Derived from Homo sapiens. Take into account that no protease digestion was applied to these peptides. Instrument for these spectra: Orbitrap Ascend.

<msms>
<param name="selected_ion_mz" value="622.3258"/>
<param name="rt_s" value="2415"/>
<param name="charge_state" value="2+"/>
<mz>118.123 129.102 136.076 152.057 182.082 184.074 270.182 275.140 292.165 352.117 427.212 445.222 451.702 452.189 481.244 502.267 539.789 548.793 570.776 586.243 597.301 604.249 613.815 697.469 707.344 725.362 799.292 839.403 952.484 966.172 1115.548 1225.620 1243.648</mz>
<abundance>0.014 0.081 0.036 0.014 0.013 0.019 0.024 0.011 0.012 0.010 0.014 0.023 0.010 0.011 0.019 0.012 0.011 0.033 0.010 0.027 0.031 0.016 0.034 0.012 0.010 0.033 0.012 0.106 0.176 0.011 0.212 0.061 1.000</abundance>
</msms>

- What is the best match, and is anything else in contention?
  KYLNQTSRSF - 0.99

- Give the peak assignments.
  597.301 y5, 725.362 y6, 839.403 y7, 952.484 y8, 1115.548 y9, 292.165 b2, 539.789 b9^2, 707.344 y6-H2O, 275.140 b2-NH3, 502.267 b4-NH3, 613.815 precursor-NH3^2, 1243.648 precursor, 136.076 Y immonium

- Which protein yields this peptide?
  Squalene synthase (FDFT1, P37268), residues 45 to 54.

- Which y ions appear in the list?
  y5, y6, y7, y8 and y9.